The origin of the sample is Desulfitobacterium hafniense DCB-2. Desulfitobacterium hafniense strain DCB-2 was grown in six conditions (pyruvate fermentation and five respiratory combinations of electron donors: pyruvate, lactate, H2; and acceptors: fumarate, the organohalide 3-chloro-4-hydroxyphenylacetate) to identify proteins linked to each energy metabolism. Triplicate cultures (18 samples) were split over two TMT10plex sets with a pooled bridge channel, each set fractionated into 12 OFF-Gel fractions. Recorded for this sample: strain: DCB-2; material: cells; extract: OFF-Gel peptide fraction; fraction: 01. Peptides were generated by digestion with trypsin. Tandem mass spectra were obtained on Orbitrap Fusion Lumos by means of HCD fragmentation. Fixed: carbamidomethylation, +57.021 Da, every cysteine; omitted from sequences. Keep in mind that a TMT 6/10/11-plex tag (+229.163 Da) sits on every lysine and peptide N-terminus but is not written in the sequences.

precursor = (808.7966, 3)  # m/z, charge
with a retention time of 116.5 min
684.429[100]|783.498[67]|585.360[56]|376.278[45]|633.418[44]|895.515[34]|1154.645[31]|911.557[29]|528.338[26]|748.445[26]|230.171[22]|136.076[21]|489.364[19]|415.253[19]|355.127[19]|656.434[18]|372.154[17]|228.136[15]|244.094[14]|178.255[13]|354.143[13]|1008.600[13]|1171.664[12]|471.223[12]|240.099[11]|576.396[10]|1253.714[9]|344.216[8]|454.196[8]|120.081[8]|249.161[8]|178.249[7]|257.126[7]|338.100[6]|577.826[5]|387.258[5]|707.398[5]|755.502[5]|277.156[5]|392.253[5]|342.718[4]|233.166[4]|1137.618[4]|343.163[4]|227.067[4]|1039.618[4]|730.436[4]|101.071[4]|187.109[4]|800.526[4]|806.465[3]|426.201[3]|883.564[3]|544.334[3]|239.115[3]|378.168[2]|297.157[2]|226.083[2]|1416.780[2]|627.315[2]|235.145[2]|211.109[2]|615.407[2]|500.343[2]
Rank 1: NAIGVVQQDVYLFDGSIK
Estimated confidence: 0.99
Competing matches: nothing close
PTMs: only the fixed ones
Mass error: +8.8 ppm
Matched intensity: 85%
Backbone bonds with an ion: 17 of 17
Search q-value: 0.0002
Taxon: Desulfitobacterium hafniense
Order not shown by the fragments: none
Explained peaks:
ion	m/z
b5	684.43
b6	783.50
b4	585.36
y1	376.28
y4	633.42
y6	895.52
b9	1154.65
b7	911.56
b3	528.34
y5	748.45
whole tag	230.17
Imm-Y	136.08
y2	489.36
b2	415.25
a5	656.43
int. QQD	372.15
int. VQ	228.14
int. QD	244.09
y7	1008.60
y8	1171.66
int. VQQD	471.22
y3	576.40
b10	1253.71
b1	344.22
Imm-F	120.08
int. YL-CO	249.16
int. QQ	257.13
y8-NH3²⁺	577.83
a2	387.26
a6	755.50
int. YL	277.16
b9-NH3	1137.62
int. QDV	343.16
b8	1039.62
y5-H2O	730.44
Imm-Q	101.07
a7	883.56
int. DVY	378.17
b11	1416.78
y4-H2O	615.41
a3	500.34